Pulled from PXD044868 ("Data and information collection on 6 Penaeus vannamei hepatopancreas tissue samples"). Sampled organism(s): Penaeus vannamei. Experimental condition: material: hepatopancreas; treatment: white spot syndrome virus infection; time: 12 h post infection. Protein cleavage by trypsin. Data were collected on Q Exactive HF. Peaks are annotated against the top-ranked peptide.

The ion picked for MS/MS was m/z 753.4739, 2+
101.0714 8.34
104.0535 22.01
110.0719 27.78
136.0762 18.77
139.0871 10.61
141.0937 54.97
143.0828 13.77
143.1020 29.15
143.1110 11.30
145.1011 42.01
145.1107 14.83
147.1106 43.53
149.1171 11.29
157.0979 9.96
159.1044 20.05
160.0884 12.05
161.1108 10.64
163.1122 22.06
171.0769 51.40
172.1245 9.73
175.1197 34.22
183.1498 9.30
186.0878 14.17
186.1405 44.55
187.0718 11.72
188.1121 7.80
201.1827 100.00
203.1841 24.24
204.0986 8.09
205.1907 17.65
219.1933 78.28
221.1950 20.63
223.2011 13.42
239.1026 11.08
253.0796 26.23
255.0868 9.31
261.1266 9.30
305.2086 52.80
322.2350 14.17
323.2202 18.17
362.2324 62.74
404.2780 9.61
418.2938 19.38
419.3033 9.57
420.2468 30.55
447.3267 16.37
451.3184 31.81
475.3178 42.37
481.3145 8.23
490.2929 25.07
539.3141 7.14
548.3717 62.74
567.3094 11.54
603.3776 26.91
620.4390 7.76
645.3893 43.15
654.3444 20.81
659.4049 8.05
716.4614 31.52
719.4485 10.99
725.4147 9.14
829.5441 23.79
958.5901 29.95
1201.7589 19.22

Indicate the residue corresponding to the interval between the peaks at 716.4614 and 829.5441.
The spacing comes out at 113.0827. That corresponds to leucine or isoleucine (L/I), residue mass 113.0841.

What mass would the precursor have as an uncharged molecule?
Multiplying (m/z − 1.00728) by 2 gives a neutral mass of 1504.933 Da.

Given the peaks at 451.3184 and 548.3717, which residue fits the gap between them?
A residue mass of 97.0528, that of proline (P), matches the observed gap of 97.0533.

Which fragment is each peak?
451.3184 y1 +K(+304.21)
548.3717 y2 +P
362.2324 b1 +(+304.21)-G
490.2929 b2 +Q
603.3776 b3 +L
716.4614 b4 +L
829.5441 b5 +I
958.5901 b6 +E
659.4049 y3-H2O
101.0714 Imm-Q

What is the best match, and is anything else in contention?
(+304.21)-GQLLIEPK(+304.21) (firm)

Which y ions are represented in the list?
y1 and y2.

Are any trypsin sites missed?
No, none.

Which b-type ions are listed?
b1, b2, b3, b4, b5 and b6.

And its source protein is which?
Xylose isomerase (C7M84_007987, A0A3R7PJ76), residues 497 to 504.